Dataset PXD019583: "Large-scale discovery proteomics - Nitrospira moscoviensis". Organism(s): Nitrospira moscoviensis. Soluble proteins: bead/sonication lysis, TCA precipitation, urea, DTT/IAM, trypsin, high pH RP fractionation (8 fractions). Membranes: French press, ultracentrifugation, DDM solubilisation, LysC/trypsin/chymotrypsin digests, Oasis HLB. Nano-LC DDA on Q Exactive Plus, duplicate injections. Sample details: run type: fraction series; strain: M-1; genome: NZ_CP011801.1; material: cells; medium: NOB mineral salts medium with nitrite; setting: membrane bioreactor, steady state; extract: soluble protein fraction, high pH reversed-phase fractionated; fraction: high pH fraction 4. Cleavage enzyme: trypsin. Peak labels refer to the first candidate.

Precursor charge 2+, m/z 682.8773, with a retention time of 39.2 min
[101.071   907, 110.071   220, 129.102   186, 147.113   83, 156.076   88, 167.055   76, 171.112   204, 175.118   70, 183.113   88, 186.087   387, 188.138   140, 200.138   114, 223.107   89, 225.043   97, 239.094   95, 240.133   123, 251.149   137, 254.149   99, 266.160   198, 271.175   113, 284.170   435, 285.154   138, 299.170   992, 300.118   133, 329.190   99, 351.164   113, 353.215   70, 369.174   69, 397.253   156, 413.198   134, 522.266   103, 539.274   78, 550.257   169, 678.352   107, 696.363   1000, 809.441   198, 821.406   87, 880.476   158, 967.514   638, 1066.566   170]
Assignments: 696.363 is y6, 299.170 is b3, 101.071 is immonium Q, 967.514 is y9, 284.170 is y2, 186.087 is int(GQ), 110.071 is immonium H, 171.112 is b2, 266.160 is y2-H2O, 809.441 is y7, 129.102 is y1-H2O, 550.257 is int(PSDLH), 880.476 is y8, 397.253 is y3, 285.154 is int(GQV), 251.149 is int(LH), 413.198 is int(LPSD), 300.118 is int(PSD), 271.175 is a3, 678.352 is y6-H2O, 147.113 is y1, 539.274 is b6-NH3
First choice: IGQVSALPSDLHK
Confidence: 99%
Mass error: -4.3 ppm; Bonds covered: 9 of 12; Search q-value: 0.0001; Protein: KOW domain-containing protein (NITMOv2_3301, A0A0K2GFR2); Position in protein: 330-342; Taxon: Nitrospira moscoviensis; Observed mass: 1363.740 Da